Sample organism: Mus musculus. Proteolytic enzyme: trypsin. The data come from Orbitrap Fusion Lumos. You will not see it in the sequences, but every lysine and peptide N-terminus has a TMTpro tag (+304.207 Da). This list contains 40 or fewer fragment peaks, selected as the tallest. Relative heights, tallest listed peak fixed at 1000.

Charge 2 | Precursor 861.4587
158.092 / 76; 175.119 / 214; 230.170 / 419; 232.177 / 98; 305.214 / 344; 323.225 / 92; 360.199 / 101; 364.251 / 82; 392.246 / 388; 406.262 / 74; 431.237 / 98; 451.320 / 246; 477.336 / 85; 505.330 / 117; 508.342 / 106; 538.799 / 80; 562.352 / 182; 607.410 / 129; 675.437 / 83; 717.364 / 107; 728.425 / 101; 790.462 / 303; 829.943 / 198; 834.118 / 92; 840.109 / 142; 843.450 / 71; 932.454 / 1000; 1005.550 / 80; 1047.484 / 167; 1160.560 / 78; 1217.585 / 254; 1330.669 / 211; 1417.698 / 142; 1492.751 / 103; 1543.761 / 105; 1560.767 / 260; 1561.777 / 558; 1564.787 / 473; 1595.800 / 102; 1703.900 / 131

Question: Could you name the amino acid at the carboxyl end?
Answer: Arginine, written R.

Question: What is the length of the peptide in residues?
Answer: 15 residues.

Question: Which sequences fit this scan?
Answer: SLGLDTNASQAAGGR
Confidence: 0.99

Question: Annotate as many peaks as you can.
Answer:
* 158.09 = y1-NH3
* 175.12 = y1
* 305.21 = cleaved tag
* 360.20 = y4
* 364.25 = a1
* 392.25 = b1
* 431.24 = y5
* 477.34 = a2
* 505.33 = b2
* 562.35 = b3
* 675.44 = b4
* 717.36 = y8
* 790.46 = b5
* 932.45 = y10
* 1005.55 = b7
* 1047.48 = y11
* 1160.56 = y12
* 1217.59 = y13
* 1330.67 = y14

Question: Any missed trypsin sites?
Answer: No missed sites.

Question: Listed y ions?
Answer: y1, y4, y5, y8, y10, y11, y12, y13 and y14.

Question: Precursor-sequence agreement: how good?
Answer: The theoretical m/z is 861.4587, which gives an error of 0.0 ppm.

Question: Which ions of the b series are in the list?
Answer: b1, b2, b3, b4, b5 and b7.